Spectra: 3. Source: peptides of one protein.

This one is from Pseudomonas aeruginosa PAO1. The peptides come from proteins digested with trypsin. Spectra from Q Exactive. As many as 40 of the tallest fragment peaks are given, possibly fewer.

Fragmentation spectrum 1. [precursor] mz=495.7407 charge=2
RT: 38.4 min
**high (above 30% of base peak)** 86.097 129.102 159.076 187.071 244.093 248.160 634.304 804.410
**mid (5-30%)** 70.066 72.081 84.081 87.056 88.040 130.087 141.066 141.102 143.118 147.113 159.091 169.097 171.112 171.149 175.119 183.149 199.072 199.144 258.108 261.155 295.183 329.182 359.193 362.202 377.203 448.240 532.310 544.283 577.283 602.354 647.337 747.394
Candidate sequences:
* DAGLGEAETK (0.99)
Fragment matches:
imm(K-NH3): 84.081
imm(L/I): 86.097
a1: 88.040
y1-H2O: 129.102
y1-NH3: 130.087
GL-CO internal: 143.118
y1: 147.113
a2: 159.076
GL internal: 171.112
b2: 187.071
b3: 244.093
y2: 248.160
GEA internal: 258.108
y3-H2O: 359.193
y3: 377.203
y4: 448.240
y5: 577.283
y6: 634.304
y7: 747.394
y8: 804.410

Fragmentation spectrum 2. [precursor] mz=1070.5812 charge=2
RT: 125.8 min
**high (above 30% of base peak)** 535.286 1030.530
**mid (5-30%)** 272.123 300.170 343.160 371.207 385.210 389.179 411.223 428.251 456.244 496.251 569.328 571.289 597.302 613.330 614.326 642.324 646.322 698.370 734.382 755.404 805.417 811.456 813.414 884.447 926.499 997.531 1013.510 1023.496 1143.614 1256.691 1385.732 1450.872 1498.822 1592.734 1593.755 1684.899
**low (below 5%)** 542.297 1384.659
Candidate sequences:
* AAEALWLELLPQAAQPYQK (0.99)
Fragment matches:
b3: 272.123
LW internal: 300.170
b4: 343.160
ALW internal: 371.207
QPY internal: 389.179
a5: 428.251
b5: 456.244
PQAAQ internal: 496.251
y4: 535.286
LWLE internal: 542.297
a6: 614.326
b6: 642.324
y5-NH3: 646.322
y6: 734.382
b7: 755.404
y7: 805.417
b8: 884.447
y16-NH3²⁺: 926.499
b9: 997.531
y9-NH3: 1013.510
y9: 1030.530
y10: 1143.614
y11: 1256.691
y12: 1385.732
y13: 1498.822
y14: 1684.899

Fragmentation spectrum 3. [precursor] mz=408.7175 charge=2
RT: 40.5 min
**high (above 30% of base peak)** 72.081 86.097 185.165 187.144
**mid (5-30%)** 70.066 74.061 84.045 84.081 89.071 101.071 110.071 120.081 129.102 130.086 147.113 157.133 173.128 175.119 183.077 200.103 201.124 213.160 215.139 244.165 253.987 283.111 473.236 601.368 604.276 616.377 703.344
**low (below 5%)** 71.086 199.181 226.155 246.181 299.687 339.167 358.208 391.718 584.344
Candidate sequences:
* LVMDNPK (0.99)
Fragment matches:
imm(P): 70.066
imm(V): 72.081
imm(K-NH3): 84.081
imm(L/I): 86.097
y1-H2O: 129.102
y1-NH3: 130.086
y1: 147.113
a2: 185.165
b2: 213.160
y2-H2O: 226.155
y2: 244.165
y3: 358.208
y4: 473.236
y5: 604.276
y6: 703.344

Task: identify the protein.
Outer membrane assembly lipoprotein YfiO (PA5441, Q9HTC5).

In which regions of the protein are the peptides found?
DAGLGEAETK (168-177), AAEALWLELLPQAAQPYQK (459-477), LVMDNPK (668-674).

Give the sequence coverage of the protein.
Out of 733 residues, 36; that is 5%.